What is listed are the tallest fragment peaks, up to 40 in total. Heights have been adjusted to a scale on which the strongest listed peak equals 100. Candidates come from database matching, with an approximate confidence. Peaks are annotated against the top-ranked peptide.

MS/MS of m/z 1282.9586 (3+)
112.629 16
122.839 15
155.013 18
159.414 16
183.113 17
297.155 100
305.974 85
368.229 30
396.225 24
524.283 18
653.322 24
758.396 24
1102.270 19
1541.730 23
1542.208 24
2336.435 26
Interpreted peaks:
758.396,y8
183.113,b2
297.155,b3
396.225,b4
524.283,b5
653.322,b6
368.229,a4
Leading candidate: [Delta:H(2)C(2)]-VGNVQELSELSEQVLETLHDAMHETLC[Carbamidomethyl]PGVTDAAK - tentative, 40%

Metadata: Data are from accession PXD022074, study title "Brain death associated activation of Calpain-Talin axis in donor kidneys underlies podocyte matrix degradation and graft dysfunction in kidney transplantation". The sample was taken from Homo sapiens. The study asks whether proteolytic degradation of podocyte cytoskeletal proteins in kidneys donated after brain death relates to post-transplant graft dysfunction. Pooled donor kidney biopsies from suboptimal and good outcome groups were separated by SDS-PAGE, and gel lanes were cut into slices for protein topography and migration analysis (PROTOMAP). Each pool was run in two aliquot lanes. Experimental condition: run type: fraction series; material: kidney cortex biopsy, pooled; fraction: gel slice 04. The peptides come from proteins digested with trypsin. Instrument for these spectra: Q Exactive HF.